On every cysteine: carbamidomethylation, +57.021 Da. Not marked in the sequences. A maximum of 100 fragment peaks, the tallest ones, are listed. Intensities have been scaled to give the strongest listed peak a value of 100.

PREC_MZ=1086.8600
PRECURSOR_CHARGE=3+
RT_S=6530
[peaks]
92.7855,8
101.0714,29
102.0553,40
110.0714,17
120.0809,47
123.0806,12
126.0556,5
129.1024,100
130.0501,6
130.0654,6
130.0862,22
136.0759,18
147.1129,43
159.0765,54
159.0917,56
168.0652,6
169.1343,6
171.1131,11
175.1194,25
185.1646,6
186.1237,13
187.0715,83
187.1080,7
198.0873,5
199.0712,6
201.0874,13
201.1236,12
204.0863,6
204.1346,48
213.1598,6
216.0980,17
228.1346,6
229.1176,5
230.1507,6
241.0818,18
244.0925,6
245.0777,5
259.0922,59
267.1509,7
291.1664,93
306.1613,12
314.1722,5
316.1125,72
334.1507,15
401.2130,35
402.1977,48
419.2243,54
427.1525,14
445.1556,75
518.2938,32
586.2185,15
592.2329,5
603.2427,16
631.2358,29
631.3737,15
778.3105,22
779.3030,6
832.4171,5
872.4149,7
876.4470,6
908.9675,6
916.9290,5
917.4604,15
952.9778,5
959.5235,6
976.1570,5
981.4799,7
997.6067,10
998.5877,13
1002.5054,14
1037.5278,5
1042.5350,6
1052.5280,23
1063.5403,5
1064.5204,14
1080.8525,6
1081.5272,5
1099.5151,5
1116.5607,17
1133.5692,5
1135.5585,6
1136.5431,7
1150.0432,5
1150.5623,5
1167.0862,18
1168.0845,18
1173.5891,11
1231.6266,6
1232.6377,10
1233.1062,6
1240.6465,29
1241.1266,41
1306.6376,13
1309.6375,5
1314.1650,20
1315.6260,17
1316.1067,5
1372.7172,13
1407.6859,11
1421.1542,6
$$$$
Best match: DAEEWFFTKTEELNREVATNSELVQSGK picked at isotope +1, probable, 90%
Mods: none | Formula: C142H217N37O51 | Calculated mass: 3256.5524 Da | Taxon: Homo sapiens | Residues the ladder does not order: D1-A2, T10-E16, A18-E22
Identified fragments: y1 147.11 | y2 204.13 | y3 291.17 | y4 419.22 | y5 518.29 | y6 631.37 | y11 1133.57 | y12 1232.64 | y19++ 1052.53 | y20++ 1116.56 | y21++ 1167.09 | y22++ 1240.65 | y23++ 1314.17 | b2 187.07 | b3 316.11 | b4 445.16 | b5 631.24 | b6 778.31 | y1-H2O 129.10 | y1-NH3 130.09 | y2-H2O 186.12 | y2-NH3 187.11 | y4-H2O 401.21 | y4-NH3 402.20 | y22-H2O++ 1231.63 | b4-H2O 427.15 | a2 159.08 | a5 603.24 | prec-NH3+++ 1080.85 | int. VA 171.11 | int. LV-CO 185.16 | int. TN-H2O 198.09 | int. AE 201.09 | int. EV-CO 201.12 | int. LV 213.16 | int. TN 216.10 | int. LN 228.13 | int. EV 229.12 | int. TK 230.15 | int. EE-H2O 241.08 | int. EE 259.09 | immonium Q 101.07 | immonium E 102.06 | immonium F 120.08 | immonium W 159.09

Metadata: Sample origin: Homo sapiens. Peptides were produced with trypsin as the protease. The peptide ions were fragmented by HCD.